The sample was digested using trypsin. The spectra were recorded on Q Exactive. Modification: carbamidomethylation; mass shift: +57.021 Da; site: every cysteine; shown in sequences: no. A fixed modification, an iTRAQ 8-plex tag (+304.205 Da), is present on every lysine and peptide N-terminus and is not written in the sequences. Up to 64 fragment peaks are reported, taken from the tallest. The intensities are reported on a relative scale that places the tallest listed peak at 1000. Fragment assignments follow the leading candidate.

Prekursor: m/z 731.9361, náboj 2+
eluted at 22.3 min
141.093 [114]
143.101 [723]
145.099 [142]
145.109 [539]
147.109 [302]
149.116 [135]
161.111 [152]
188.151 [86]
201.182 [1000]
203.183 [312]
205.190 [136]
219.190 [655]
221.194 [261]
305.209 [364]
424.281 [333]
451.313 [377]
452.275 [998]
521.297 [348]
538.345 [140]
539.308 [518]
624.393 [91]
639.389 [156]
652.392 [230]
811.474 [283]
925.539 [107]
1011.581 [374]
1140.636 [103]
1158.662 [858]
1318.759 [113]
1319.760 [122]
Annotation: 451.313: y_1; 538.345: y_2; 639.389: y_3; 811.474: y_5; 1011.581: y_7; 452.275: b_1; 539.308: b_2; 652.392: b_3; 521.297: b_2-H2O; 424.281: a_1; 624.393: a_3; 305.209: intact tag
Matches:
1) FSITATSK	firm, 99%
Modified residues: only the fixed ones | Monoisotopic mass: 1461.8653 Da | Mass error: -5.2 ppm | Measured neutral mass: 1461.858 Da